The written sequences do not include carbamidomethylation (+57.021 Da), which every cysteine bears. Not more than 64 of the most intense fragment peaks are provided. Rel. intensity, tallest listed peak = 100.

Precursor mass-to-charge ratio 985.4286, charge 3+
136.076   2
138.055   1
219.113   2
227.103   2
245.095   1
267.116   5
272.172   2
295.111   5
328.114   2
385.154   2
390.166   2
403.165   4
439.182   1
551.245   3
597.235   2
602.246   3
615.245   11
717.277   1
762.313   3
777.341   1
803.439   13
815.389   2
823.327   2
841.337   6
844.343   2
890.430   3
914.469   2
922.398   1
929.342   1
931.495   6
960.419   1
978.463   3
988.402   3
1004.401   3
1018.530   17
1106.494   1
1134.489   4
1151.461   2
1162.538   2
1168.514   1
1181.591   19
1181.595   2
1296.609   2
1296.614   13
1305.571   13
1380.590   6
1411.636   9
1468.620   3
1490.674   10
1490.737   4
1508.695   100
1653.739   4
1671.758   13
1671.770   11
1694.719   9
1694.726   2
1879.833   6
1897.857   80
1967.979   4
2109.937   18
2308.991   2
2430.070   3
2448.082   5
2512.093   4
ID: YMFPM(ox)GTPDPEYPDDYSQGGTRLDGK selected as M+1, probable, 90% / YMFP(ox)MGTPDPEYPDDYSQGGTRLDGK selected as M+1, outside chance, 10%
Too few site-determining ions to place the modification firmly.
Molecular formula: C129H185N31O45S2; Theoretical neutral mass: 2952.2582 Da; Cleavages seen: 12 of 25; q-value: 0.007; Protein match: Alkaline phosphatase, germ cell type (ALPG, P10696); Position in protein: 225-250; Protein's organism: Homo sapiens; Measured neutral mass: 2953.264 Da (M+1 peak)
What each peak is (top candidate): {"136.076": "Imm-Y", "227.103": "internal PE", "245.095": "internal PM(ox)", "267.116": "a2", "295.111": "b2", "328.114": "internal PDD", "390.166": "internal PEY", "403.165": "internal PM(ox)GT", "439.182": "internal PDPE", "602.246": "internal PDPEY", "615.245": "internal PM(ox)GTPD", "717.277": "internal PEYPDD", "803.439": "y8", "844.343": "b7", "914.469": "y9-NH3", "931.495": "y9", "1018.530": "y10", "1181.591": "y11", "1296.614": "y12", "1411.636": "y13", "1490.674": "y14-H2O", "1508.695": "y14", "1653.739": "y15-H2O", "1671.758": "y15", "1879.833": "y17-H2O", "1897.857": "y17", "2109.937": "y19", "2448.082": "y23-CH4SO", "2512.093": "y23"}

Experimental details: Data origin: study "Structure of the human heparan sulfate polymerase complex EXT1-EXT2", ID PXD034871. The sample was sourced from Homo sapiens. Purified EXT1-EXT2 complex separated by SDS-PAGE, in-gel trypsin digestion; nanoLC (Reprosil C18, 50 min gradient) coupled to Q Exactive Plus, data-dependent top-10 HCD, positive mode. Sample details: strain: FreeStyle 293-F; material: purified recombinant protein complex (EXT1-EXT2); genotype: co-expression of N-terminally truncated EXT1 and EXT2 (His-tagged, secreted); extract: in-gel trypsin digest. The peptides come from proteins digested with trypsin.